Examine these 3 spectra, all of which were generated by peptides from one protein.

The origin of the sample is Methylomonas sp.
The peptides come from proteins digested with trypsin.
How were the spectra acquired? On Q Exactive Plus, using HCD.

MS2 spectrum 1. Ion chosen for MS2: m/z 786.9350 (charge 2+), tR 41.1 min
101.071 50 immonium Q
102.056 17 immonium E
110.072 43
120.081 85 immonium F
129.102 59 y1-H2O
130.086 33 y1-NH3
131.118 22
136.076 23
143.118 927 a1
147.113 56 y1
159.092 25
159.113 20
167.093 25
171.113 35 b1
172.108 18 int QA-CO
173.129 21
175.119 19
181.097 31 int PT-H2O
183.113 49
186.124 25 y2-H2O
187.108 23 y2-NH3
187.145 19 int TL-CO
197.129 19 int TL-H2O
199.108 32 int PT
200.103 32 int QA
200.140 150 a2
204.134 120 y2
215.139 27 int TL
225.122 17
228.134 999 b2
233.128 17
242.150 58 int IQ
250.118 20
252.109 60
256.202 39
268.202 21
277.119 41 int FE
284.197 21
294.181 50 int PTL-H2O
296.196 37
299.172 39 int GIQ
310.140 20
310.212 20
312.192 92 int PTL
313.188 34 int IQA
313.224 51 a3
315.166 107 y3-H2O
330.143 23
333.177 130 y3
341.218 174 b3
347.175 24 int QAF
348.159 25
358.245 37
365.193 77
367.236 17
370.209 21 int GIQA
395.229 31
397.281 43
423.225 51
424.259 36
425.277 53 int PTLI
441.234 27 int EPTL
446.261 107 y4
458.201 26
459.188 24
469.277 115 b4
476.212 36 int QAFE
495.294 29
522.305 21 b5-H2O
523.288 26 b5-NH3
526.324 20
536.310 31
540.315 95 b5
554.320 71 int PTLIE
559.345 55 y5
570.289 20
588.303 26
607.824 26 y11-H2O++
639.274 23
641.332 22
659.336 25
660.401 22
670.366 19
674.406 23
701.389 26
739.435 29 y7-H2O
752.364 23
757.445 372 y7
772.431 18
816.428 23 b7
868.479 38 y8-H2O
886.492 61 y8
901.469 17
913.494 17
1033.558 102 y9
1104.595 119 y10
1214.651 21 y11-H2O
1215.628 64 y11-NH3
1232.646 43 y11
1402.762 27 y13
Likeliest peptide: (+57.02)-LGIQAFEPTLIEGK
ID confidence: probable, 85%

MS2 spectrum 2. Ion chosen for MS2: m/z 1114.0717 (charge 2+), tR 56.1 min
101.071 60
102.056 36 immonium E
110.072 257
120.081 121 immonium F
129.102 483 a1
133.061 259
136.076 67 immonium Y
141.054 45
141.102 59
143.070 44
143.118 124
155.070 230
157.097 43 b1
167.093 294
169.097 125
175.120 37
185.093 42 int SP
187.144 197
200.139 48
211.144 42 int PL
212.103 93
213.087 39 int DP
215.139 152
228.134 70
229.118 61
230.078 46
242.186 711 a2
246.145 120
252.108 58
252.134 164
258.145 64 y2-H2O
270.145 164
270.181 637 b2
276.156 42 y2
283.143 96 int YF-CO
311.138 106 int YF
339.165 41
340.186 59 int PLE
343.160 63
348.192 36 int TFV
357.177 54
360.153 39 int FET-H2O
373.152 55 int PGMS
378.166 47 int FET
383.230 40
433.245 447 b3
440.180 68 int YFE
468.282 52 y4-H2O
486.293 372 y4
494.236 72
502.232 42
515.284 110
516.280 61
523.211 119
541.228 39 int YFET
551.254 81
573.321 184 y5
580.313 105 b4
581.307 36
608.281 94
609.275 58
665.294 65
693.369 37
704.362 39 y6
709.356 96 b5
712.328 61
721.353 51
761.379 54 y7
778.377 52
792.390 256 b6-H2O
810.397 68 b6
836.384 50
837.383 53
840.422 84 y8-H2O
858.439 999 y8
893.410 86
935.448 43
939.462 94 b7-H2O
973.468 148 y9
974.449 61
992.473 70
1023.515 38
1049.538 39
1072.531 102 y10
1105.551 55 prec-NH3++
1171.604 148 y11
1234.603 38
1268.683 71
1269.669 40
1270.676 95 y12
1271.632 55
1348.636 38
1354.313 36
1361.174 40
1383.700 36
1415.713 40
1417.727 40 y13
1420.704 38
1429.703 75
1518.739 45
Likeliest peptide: (+57.02)-VLYFETFVVVDPGMSPLEK
ID confidence: probable, 90%

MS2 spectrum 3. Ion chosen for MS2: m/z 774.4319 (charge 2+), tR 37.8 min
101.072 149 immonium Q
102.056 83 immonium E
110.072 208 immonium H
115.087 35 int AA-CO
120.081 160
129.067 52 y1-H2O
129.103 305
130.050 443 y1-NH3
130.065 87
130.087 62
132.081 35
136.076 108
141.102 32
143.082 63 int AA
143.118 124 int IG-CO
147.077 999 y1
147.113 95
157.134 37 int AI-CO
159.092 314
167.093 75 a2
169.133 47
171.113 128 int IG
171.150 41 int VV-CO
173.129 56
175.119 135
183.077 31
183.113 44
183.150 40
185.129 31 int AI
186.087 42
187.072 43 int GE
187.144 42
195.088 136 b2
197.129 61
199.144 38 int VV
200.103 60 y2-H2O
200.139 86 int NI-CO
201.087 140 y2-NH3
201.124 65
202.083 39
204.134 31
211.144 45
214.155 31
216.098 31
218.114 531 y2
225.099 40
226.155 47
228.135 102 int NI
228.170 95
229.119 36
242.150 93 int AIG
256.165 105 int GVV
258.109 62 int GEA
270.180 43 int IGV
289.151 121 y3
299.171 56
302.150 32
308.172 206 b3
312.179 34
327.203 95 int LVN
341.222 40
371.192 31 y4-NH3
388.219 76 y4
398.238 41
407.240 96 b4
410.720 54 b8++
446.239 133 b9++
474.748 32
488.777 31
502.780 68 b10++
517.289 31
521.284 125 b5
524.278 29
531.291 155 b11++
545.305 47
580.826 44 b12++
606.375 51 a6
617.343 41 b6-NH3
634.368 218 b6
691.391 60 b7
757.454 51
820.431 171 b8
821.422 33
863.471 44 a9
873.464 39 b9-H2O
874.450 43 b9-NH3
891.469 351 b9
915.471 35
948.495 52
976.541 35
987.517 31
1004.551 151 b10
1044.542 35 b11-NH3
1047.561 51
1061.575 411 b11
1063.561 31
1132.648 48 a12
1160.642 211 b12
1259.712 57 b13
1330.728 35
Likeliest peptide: GHLVNIGEAIGVVAAQ
ID confidence: secure, 99%

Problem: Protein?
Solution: DNA-directed RNA polymerase subunit beta' (rpoC, A0AA91DHX9, Methylomonas koyamae).

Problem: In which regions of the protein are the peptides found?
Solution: VLYFETFVVVDPGMSPLEK (134-152), LGIQAFEPTLIEGK (428-441), GHLVNIGEAIGVVAAQ (902-917).

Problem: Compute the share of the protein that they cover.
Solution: The covered part amounts to 49 of 1399 residues (4%).